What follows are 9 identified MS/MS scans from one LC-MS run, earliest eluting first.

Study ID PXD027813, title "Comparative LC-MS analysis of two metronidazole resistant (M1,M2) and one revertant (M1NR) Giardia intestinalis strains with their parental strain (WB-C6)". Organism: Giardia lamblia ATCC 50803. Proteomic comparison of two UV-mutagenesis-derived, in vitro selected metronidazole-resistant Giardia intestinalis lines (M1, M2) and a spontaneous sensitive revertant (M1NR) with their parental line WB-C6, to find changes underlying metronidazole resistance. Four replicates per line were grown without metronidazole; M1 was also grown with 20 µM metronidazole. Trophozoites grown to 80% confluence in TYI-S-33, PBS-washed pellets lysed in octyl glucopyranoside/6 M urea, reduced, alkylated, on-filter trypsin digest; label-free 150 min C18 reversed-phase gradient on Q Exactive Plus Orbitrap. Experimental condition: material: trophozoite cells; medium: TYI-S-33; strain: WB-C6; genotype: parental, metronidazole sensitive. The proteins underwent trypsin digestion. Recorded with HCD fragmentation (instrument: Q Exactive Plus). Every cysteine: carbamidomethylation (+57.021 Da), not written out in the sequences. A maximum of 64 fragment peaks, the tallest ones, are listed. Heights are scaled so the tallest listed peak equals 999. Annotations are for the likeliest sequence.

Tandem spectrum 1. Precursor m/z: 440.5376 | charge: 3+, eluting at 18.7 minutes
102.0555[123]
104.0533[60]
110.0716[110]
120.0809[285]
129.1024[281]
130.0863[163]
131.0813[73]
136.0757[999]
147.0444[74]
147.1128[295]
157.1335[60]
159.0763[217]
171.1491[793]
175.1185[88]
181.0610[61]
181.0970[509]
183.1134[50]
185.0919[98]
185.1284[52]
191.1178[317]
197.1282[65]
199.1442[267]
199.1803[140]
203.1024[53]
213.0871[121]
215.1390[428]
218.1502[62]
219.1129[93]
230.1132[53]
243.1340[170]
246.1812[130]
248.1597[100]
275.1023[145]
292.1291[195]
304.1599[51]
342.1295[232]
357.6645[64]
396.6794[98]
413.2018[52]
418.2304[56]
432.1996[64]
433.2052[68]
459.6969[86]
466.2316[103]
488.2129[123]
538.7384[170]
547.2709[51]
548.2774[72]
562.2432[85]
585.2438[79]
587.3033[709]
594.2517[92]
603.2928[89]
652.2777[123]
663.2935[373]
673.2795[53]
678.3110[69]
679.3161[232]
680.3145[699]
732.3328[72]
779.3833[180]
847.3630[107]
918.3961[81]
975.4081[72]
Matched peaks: 102.0555 [imm E] | 104.0533 [imm M] | 110.0716 [imm H] | 129.1024 [y1-H2O] | 130.0863 [y1-NH3] | 147.1128 [y1] | 181.0970 [y3-H2O 2+] | 215.1390 [a2] | 230.1132 [int TGA] | 243.1340 [b2] | 248.1597 [y2] | 357.6645 [y6-H2O 2+] | 459.6969 [y8 2+] | 466.2316 [y4] | 488.2129 [y9 2+] | 538.7384 [y10 2+] | 594.2517 [y11-H2O 2+] | 603.2928 [y5] | 732.3328 [y6] | 847.3630 [y7] | 918.3961 [y8] | 975.4081 [y9]
Proposed sequence: IETGADEHSMTK via the M+1 peak
Confidence: 0.99
Matched intensity: 30%; Bond coverage: 9 of 11; Neutral mass: 1318.591 Da (M+1 peak)

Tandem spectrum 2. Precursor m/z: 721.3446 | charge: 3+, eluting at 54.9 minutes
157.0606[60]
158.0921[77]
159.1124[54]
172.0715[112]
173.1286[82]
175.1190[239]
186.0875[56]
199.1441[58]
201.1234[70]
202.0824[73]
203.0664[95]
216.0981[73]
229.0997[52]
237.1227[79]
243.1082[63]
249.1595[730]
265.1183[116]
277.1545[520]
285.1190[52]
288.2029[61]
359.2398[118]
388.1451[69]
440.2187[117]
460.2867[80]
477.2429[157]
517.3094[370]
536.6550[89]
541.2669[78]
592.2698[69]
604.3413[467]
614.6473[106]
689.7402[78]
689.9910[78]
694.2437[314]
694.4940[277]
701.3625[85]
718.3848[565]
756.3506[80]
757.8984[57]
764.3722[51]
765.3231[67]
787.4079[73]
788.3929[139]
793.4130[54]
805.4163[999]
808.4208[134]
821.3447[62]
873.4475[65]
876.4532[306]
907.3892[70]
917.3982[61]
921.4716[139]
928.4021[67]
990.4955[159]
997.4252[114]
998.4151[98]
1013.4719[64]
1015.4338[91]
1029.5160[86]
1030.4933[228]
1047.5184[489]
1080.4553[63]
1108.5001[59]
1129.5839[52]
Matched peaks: 158.0921 [y1-NH3] | 172.0715 [int GN] | 175.1190 [y1] | 186.0875 [int QG] | 202.0824 [int SN] | 203.0664 [int DS] | 216.0981 [int SQ] | 237.1227 [int YT-CO] | 243.1082 [int GNA] | 249.1595 [a2] | 265.1183 [int YT] | 277.1545 [b2] | 288.2029 [y2] | 359.2398 [y3] | 388.1451 [int SQGD] | 440.2187 [b3] | 460.2867 [y4] | 517.3094 [y5] | 541.2669 [b4] | 604.3413 [y6] | 701.3625 [y7-NH3] | 718.3848 [y7] | 756.3506 [b6] | 787.4079 [y8-H2O] | 788.3929 [y8-NH3] | 805.4163 [y8] | 876.4532 [y9] | 928.4021 [b8] | 990.4955 [y10] | 997.4252 [b9-H2O] | 998.4151 [b9-NH3] | 1015.4338 [b9] | 1029.5160 [y11-H2O] | 1030.4933 [y11-NH3] | 1047.5184 [y11]
Proposed sequence: YLYTSQGDSVGNASNSGTALR via the M+1 peak
Confidence: 0.99
Matched intensity: 73%; Bond coverage: 17 of 20; Neutral mass: 2161.012 Da (M+1 peak)

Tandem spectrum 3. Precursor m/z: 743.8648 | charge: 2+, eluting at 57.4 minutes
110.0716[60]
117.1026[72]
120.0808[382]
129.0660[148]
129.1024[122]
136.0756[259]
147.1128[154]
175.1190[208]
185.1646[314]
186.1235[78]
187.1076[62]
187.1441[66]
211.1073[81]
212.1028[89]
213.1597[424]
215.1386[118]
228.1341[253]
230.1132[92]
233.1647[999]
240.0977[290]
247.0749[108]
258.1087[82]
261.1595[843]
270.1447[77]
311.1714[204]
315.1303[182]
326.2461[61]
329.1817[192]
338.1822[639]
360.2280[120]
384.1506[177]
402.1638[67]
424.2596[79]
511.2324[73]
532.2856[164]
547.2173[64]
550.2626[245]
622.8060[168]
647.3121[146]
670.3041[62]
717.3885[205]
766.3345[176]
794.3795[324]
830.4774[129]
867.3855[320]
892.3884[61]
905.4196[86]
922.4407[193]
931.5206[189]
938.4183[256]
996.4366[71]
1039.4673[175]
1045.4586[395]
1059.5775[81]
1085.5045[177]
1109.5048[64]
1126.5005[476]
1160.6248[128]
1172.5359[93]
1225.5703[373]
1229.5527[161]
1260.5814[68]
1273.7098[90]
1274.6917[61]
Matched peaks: 120.0808 [imm F] | 136.0756 [imm Y] | 175.1190 [y1] | 185.1646 [int IV-CO] | 187.1076 [int VS] | 213.1597 [int IV] | 233.1647 [a2] | 261.1595 [b2] | 338.1822 [y2] | 360.2280 [b3] | 511.2324 [y9-H2O 2+] | 550.2626 [y4] | 766.3345 [y6] | 867.3855 [y7] | 938.4183 [y8] | 1039.4673 [y9] | 1126.5005 [y10] | 1225.5703 [y11]
Proposed sequence: FIVSTATSEPDYR via the M+1 peak
Confidence: 0.99
Matched intensity: 51%; Bond coverage: 9 of 12; Neutral mass: 1485.715 Da (M+1 peak)

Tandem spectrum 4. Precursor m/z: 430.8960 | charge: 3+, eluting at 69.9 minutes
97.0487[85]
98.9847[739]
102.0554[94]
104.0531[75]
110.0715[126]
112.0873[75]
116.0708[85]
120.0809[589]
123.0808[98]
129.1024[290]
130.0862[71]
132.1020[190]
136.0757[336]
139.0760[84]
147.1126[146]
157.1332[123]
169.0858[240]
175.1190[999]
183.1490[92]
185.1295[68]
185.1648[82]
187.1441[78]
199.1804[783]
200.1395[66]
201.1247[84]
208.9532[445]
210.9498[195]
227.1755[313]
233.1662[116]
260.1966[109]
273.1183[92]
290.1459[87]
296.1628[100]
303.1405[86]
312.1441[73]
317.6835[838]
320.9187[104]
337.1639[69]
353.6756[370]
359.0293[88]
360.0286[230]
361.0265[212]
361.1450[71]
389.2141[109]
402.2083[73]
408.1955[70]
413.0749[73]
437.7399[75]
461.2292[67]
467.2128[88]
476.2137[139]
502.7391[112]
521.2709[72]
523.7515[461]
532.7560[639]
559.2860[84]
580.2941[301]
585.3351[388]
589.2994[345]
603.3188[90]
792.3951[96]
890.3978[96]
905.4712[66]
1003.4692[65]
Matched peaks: 112.0873 [imm R-NH3] | 175.1190 [y1] | 199.1804 [a2] | 227.1755 [b2] | 273.1183 [y2-NH3] | 290.1459 [y2] | 361.1450 [y6-NH3 2+] | 389.2141 [y3] | 467.2128 [y8-H2O 2+] | 476.2137 [y8 2+] | 523.7515 [y9-H2O 2+] | 532.7560 [y9 2+] | 580.2941 [y10-H2O 2+] | 585.3351 [y5] | 589.2994 [y10 2+]
Proposed sequence: LLLVNDPVVDR, carrying a calcium ion in place of two protons (+37.947 Da) at an undetermined site
Confidence: 0.90
Neutral mass: 1289.666 Da

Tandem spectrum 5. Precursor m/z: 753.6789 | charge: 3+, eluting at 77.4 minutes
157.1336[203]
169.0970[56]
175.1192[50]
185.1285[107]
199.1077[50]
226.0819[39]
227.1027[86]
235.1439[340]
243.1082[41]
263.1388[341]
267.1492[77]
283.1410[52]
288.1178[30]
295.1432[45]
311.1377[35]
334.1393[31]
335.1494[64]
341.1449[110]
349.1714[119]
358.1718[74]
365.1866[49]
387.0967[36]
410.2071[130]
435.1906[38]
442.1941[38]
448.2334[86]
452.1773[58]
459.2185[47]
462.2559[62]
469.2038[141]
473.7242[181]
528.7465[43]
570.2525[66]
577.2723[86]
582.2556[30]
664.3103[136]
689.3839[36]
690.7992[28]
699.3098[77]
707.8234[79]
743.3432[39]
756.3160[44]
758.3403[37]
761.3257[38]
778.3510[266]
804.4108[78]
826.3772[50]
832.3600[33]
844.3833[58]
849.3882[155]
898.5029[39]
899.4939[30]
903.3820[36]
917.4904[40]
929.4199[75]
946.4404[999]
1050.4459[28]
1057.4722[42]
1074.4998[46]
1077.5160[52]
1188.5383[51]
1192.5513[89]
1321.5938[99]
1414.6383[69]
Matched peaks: 169.0970 [int PA] | 175.1192 [y1] | 199.1077 [int TP] | 227.1027 [int PE] | 235.1439 [a2] | 243.1082 [int NQ] | 263.1388 [b2] | 267.1492 [int FF-CO] | 283.1410 [int PAN] | 288.1178 [int GET] | 295.1432 [int FF] | 311.1377 [int YF] | 334.1393 [int FGE] | 335.1494 [y2] | 341.1449 [int PEN] | 410.2071 [b3] | 435.1906 [int FGET] | 442.1941 [int TPEN] | 448.2334 [y3] | 469.2038 [int PENQ] | 473.7242 [y8 2+] | 528.7465 [y9-H2O 2+] | 577.2723 [y4] | 664.3103 [y5] | 699.3098 [y12-NH3 2+] | 707.8234 [y12 2+] | 743.3432 [b6] | 758.3403 [y13 2+] | 761.3257 [y6-NH3] | 778.3510 [y6] | 826.3772 [b7-H2O] | 832.3600 [y7-NH3] | 844.3833 [b7] | 849.3882 [y7] | 929.4199 [y8-NH3] | 946.4404 [y8] | 1057.4722 [y9-NH3] | 1074.4998 [y9] | 1188.5383 [y10] | 1414.6383 [y12]
Proposed sequence: VYFFGETPENQPANSELCR via the M+1 peak
Confidence: 0.99
Matched intensity: 75%; Bond coverage: 14 of 18; Neutral mass: 2258.015 Da (M+1 peak)

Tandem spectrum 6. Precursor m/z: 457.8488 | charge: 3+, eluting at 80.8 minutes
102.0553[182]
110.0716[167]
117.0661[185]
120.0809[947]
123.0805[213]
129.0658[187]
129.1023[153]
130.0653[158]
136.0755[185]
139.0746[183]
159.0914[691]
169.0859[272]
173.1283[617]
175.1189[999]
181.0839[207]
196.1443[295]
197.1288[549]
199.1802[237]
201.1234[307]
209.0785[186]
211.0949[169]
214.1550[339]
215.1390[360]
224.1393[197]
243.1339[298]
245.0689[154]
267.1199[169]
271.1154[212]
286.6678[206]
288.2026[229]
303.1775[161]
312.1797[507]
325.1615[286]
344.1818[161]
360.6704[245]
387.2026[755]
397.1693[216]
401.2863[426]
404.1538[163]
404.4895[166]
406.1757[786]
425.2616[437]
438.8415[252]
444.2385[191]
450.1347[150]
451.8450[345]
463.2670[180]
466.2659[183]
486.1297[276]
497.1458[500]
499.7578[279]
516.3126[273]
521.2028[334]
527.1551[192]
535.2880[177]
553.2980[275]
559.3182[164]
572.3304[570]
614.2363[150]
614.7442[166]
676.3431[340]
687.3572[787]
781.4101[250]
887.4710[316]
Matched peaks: 117.0661 [a2] | 159.0914 [imm W] | 175.1189 [y1] | 288.2026 [y2] | 387.2026 [y6 2+] | 401.2863 [y3] | 438.8415 [y10 3+] | 451.8450 [precursor-H2O 3+] | 516.3126 [y4] | 521.2028 [y8 2+] | 614.2363 [y9 2+] | 676.3431 [y5]
Proposed sequence: GSWDDPCDLLR + a calcium ion in place of two protons (+37.947 Da) (site open)
Confidence: 0.90
Neutral mass: 1370.525 Da

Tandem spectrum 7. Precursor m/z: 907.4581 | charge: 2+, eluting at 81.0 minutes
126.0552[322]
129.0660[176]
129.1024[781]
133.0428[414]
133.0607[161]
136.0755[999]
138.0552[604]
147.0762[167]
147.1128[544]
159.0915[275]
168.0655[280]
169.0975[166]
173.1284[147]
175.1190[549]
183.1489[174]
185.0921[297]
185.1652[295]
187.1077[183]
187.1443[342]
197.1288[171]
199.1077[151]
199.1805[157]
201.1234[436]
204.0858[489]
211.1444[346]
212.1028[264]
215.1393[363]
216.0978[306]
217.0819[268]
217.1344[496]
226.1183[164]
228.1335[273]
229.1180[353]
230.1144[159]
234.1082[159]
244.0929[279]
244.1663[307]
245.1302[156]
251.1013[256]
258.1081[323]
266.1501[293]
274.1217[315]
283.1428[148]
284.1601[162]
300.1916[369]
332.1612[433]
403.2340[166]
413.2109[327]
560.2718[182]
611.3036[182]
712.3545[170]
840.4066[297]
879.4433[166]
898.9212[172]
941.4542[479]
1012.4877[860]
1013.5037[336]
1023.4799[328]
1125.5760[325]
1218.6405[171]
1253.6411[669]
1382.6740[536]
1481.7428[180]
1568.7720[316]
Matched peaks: 129.1024 [y1-H2O] | 147.1128 [y1] | 217.1344 [a2] | 245.1302 [b2] | 258.1081 [int EGA] | 266.1501 [int PSV-H2O] | 284.1601 [int PSV] | 332.1612 [b3] | 413.2109 [b4-H2O] | 560.2718 [b5] | 611.3036 [y5] | 712.3545 [y6] | 840.4066 [y7] | 941.4542 [y8] | 1012.4877 [y9] | 1125.5760 [y10] | 1253.6411 [y12] | 1382.6740 [y13] | 1481.7428 [y14] | 1568.7720 [y15]
Proposed sequence: FPSVEGALATQTSTFEK via the M+1 peak
Confidence: 0.99
Matched intensity: 38%; Bond coverage: 11 of 16; Neutral mass: 1812.902 Da (M+1 peak)

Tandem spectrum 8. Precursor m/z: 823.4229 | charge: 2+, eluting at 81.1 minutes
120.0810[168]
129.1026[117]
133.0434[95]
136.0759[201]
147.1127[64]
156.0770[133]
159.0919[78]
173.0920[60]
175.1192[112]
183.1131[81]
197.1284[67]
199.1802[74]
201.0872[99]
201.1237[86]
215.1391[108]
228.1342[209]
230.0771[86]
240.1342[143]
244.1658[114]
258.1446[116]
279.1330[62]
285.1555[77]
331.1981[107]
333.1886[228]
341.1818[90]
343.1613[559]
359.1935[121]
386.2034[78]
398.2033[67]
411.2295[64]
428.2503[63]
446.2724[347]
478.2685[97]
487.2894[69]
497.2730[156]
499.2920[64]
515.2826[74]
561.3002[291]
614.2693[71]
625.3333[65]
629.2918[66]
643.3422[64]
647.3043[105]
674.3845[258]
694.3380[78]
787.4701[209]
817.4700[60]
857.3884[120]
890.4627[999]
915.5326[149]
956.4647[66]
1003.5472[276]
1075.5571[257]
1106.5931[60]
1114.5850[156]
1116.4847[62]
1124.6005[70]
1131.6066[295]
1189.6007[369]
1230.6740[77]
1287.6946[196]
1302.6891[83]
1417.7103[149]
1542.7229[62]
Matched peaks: 133.0434 [imm C(cam)] | 175.1192 [y1] | 228.1342 [b2] | 333.1886 [y3] | 343.1613 [b3] | 446.2724 [y4] | 561.3002 [y5] | 674.3845 [y6] | 787.4701 [y7] | 915.5326 [y8] | 1075.5571 [y9] | 1189.6007 [y10] | 1302.6891 [y11] | 1417.7103 [y12]
Proposed sequence: INDLNCQLLDLGTR via the M+1 peak
Confidence: 0.99
Matched intensity: 36%; Bond coverage: 11 of 13; Neutral mass: 1644.831 Da (M+1 peak)

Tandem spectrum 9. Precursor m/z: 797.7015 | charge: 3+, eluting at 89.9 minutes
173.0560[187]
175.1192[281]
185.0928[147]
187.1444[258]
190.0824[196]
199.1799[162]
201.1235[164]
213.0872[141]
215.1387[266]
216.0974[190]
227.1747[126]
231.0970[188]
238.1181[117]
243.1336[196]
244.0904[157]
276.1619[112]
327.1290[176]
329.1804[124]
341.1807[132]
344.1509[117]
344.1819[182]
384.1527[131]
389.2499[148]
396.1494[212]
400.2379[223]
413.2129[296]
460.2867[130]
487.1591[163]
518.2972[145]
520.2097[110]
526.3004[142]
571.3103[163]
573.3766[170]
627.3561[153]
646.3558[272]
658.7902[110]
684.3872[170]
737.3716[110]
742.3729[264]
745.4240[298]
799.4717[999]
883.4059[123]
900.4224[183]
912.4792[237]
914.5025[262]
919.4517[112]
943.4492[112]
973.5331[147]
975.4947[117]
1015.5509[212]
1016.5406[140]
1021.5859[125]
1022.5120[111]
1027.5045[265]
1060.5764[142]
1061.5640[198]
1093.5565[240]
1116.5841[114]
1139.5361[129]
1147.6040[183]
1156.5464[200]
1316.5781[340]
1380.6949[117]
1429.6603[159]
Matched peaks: 213.0872 [b2-H2O] | 231.0970 [b2] | 327.1290 [b3-H2O] | 344.1819 [int LTE] | 413.2129 [y3] | 487.1591 [b4-H2O] | 526.3004 [y4] | 658.7902 [y11 2+] | 742.3729 [y6] | 912.4792 [y8] | 1027.5045 [y9] | 1156.5464 [y10] | 1316.5781 [y11] | 1429.6603 [y12]
Proposed sequence: ETNCLTELLCEDGIDTIHEK via the M+1 peak
Confidence: 0.99
Matched intensity: 24%; Bond coverage: 9 of 19; Neutral mass: 2390.083 Da (M+1 peak)